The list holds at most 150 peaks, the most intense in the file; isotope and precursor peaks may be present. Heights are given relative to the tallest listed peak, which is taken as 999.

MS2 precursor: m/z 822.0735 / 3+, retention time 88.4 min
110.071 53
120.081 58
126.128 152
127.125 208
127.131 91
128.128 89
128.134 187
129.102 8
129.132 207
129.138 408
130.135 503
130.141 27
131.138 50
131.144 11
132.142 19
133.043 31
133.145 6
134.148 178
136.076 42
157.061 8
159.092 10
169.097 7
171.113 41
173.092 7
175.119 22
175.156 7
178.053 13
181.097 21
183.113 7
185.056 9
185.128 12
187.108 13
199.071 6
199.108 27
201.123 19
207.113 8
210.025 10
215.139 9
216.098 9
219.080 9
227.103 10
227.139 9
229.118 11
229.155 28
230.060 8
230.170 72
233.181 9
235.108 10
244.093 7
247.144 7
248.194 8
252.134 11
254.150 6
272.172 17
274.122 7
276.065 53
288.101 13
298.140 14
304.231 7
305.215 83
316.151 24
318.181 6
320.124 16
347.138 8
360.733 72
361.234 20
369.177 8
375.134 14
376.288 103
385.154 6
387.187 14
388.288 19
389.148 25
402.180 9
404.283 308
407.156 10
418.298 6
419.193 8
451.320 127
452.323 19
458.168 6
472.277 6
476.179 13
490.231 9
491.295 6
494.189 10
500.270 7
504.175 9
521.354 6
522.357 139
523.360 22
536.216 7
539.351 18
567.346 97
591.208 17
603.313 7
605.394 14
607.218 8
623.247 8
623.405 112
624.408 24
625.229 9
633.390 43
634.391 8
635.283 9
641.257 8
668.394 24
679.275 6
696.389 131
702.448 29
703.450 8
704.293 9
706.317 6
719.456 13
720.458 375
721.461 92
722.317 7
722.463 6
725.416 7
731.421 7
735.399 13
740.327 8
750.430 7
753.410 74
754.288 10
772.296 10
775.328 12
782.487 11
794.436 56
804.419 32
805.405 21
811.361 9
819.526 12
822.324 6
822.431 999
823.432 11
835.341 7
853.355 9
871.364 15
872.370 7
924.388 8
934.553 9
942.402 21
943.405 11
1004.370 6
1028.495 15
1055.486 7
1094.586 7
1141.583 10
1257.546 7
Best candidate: MSSFGDFVALSDIC(cam)DVPTAK(tmtpro)
P(correct): 0.99
Could also be: none
Modifications: carbamidomethylation on C14 and a TMTpro tag on K20
Elemental formula: C102[13C]7H171N23[15N]2O35S2
Theoretical neutral mass: 2463.1986 Da
Share of listed intensity explained: 56%
Backbone bonds with an ion: 14 of 19
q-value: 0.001
Protein: Bifunctional purine biosynthesis protein ATIC (Atic, Q9CWJ9)
Organism: Mus musculus
Precursor neutral mass: 2463.199 Da
Order not shown by the fragments: M1-S2, S3-D6, S11-D12
Identified fragments:
- y1 +K(tmtpro), 451.320
- y2 +A, 522.357
- y3 +T, 623.405
- y4 +P, 720.458
- y4^2, 360.733
- y5 +V, 819.526
- y6 +D, 934.553
- y7 +C(cam), 1094.586
- b2 +MS, 219.080
- b6, 625.229
- b7 +F, 772.296
- b8 +V, 871.364
- b9 +A, 942.402
- b10 +L, 1055.486
- b12 +SD, 1257.546
- y3-18, 605.394
- y4-18, 702.448
- b3-18, 288.101
- b6-18, 607.218
- b7-18, 754.288
- b8-18, 853.355
- b9-18, 924.388
- LSD-18 internal, 298.140
- LSD internal, 316.151
- FVA internal, 318.181
- FGD internal, 320.124
- C(cam)DV internal, 375.134
- ALSD internal, 387.187
- DIC(cam) internal, 389.148
- SFGD internal, 407.156
- GDFV internal, 419.193
- SDIC(cam) internal, 476.179
- DIC(cam)D internal, 504.175
- F immonium, 120.081
- C(cam) immonium, 133.043
- intact tag, 305.215
- tag reporter, 126.128
- tag reporter, 127.125
- tag reporter, 127.131
- tag reporter, 128.128
- tag reporter, 128.134
- tag reporter, 129.132
- tag reporter, 129.138
- tag reporter, 130.135
- tag reporter, 130.141
- tag reporter, 131.138
- tag reporter, 131.144
- tag reporter, 132.142
- tag reporter, 133.145
- tag reporter, 134.148
- y4^2 13C, 361.234
- y1 13C, 452.323
- y2 13C, 523.360
- y3 13C, 624.408
- y4-18 13C, 703.450
- y4 13C, 721.461
- y4 13C2, 722.463
- b8 13C, 872.370
- b9 13C, 943.405

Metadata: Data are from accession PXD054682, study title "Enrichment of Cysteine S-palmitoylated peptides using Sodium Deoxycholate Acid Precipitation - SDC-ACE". The study covers Acyrthosiphon pisum and Mus musculus. Recorded for this sample: material: tissue membrane protein fraction (pooled TMT mix of six tissues); tmt channels: kidney, heart, brain, liver, brown adipose tissue, white adipose tissue (2 replicates each), tissue mixture; extract: SDC-ACE enriched de-palmitoylated peptides; method: TMTpro labelling, high pH RP fractionation, Orbitrap Exploris 480, HCD; fraction: high pH fraction 04. The digest was prepared with trypsin. Fragment ions were generated by HCD.